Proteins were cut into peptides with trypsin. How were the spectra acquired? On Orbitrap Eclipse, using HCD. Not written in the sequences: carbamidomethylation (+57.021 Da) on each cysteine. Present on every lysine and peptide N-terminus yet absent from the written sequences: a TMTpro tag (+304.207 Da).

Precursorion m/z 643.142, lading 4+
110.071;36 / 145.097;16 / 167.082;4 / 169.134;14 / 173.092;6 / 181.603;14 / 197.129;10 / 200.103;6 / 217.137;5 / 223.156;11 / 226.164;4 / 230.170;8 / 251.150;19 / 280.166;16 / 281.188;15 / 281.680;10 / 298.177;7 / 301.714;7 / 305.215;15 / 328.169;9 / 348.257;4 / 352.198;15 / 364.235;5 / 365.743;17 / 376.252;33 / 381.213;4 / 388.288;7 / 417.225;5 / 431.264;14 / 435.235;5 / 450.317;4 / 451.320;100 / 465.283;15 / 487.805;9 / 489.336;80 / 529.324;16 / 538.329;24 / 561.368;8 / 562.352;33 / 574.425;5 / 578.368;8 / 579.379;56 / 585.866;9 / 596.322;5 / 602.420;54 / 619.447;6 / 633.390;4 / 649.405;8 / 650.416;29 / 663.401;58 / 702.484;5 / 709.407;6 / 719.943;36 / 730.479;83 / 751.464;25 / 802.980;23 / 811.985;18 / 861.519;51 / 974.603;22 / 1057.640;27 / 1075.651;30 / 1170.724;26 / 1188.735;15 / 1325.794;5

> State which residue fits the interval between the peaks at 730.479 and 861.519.
The separation is 131.040, consistent with methionine (M) at residue mass 131.040.

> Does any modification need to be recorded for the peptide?
Modifications to report: none.

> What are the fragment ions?
110.071 immonium H, 145.097 internal-TA-CO, 169.134 internal-PV-CO, 173.092 internal-TA, 197.129 internal-PV, 200.103 internal-AQ, 223.156 internal-IH-CO, 226.164 y1++, 251.150 internal-IH, 280.166 internal-LPS-H2O, 281.680 y2-NH3++, 298.177 internal-LPS, 305.215 intact tag, 348.257 a1, 352.198 internal-TIH, 364.235 internal-IHL, 376.252 b1, 381.213 internal-PSPV, 435.235 internal-HLPS, 451.320 y1, 465.283 internal-ITIH, 489.336 b2, 561.368 y2-H2O, 562.352 y2-NH3, 574.425 a3, 579.379 y2, 602.420 b3, 633.390 y3-NH3, 650.416 y3, 663.401 b9++, 702.484 a4, 719.943 b10++, 730.479 b4, 751.464 y4, 802.980 b12-H2O++, 811.985 b12++, 861.519 b5, 974.603 b6, 1057.640 b7-H2O, 1075.651 b7, 1170.724 b8-H2O, 1188.735 b8, 1325.794 b9

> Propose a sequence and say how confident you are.
ALLQMITIHLPSPVTAQK
Estimated confidence: 0.99

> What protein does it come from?
Elongation factor 2 (Eef2, P58252), residues 349 to 366.

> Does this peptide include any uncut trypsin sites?
No, none.